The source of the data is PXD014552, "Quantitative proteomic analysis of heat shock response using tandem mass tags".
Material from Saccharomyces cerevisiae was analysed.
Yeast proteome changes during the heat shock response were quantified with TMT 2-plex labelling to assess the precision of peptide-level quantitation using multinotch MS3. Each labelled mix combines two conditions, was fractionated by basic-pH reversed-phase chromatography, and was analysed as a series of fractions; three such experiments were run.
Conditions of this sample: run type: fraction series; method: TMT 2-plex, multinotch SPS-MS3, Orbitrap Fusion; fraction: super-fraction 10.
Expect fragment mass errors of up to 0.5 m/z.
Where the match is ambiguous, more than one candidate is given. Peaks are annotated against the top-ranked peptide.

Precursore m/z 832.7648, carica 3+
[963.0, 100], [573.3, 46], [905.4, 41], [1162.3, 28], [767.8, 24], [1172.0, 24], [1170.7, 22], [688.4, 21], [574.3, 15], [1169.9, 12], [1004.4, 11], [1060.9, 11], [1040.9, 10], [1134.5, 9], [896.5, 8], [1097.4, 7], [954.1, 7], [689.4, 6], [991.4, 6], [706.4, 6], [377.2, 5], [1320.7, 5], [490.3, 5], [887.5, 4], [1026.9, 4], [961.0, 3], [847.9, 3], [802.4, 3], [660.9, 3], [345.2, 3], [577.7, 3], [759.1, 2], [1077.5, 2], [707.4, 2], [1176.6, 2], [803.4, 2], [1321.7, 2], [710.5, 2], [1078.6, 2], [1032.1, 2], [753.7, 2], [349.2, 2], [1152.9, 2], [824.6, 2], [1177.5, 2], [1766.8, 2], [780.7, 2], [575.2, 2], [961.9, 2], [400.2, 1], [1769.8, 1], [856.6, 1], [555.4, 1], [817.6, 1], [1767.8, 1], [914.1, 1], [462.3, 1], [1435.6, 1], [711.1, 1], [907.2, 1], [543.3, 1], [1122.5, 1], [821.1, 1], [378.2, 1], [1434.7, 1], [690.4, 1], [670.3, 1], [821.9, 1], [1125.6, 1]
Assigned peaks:
b1+	377.2
b1+ M+1	378.2
b2+	490.3
y5+	573.3
y5+ M+1	574.3
y9++	660.9
y6+	688.4
y6+ M+1	689.4
b4+	706.4
b4+ M+1	707.4
y10++	710.5
y11++ or b9++	767.8
b11++	905.4
y15++	1004.4
b14++	1040.9
y16++	1060.9
b7+	1077.5
b15++	1097.4
b8+	1176.6
b8+ M+1	1177.5
y9+	1320.7
y9+ M+1	1321.7
Suggested sequence: (tmt)-FISEQENVK(tmt)C(cam)DDGVLER [near certain]
Elemental formula: C101[13C]8H176N26[15N]2O36S; Precursor error: -0.2 ppm; Matched intensity: 45%; Backbone bonds with an ion: 9 of 16; Protein: Replication factor C subunit 2 (RFC2, P40348); Protein's organism: Saccharomyces cerevisiae; Order not shown by the fragments: S3-E4, Q5-N7, K9-D11, G13-V14, E16-R17